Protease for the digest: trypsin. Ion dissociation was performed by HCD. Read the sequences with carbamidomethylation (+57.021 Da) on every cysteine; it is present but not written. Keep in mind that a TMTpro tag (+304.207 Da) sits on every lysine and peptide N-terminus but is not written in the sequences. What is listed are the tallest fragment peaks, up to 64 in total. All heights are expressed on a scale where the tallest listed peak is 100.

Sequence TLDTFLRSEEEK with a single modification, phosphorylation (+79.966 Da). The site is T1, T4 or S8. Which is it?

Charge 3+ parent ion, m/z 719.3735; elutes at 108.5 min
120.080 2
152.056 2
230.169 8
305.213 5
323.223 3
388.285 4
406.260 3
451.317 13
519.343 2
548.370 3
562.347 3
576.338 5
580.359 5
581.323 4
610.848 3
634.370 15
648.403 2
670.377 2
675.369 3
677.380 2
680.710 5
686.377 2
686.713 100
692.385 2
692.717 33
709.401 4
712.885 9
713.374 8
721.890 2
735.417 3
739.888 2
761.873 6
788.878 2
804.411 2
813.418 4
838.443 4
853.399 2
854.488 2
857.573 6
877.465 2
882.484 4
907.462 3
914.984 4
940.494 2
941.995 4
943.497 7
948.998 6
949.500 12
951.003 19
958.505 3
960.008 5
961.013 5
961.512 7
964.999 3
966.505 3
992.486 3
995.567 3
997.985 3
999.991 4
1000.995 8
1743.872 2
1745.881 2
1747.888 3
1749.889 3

The signal assigned to b7^2 at 576.338, b4 at 735.417 and b5 at 882.484 is compatible with S8 and not with T4. Ion(s) b7^2 at 576.338, b3 at 634.370 and y9^2 at 761.873: match for S8, no match for T1. The site is S8, that is, TLDTFLRS[Phospho]EEEK.

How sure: firm
Explained peaks: 120.08 (imm. F), 305.21 (cleaved tag), 406.26 (b1), 451.32 (y1), 519.34 (b2), 562.35 (y2-H2O), 576.34 (b7^2), 580.36 (y2), 610.85 (b8-H3PO4^2), 634.37 (b3), 675.37 (b9-H3PO4^2), 686.71 (precursor-H3PO4^3), 709.40 (y3), 712.89 (y9-H3PO4^2), 713.37 (precursor-H2O^3), 735.42 (b4), 739.89 (b10-H3PO4^2), 761.87 (y9^2), 788.88 (b10^2), 804.41 (b11-H3PO4^2), 838.44 (y4), 853.40 (b11^2), 854.49 (a5), 882.48 (b5), 907.46 (y5-H3PO4), 995.57 (b6)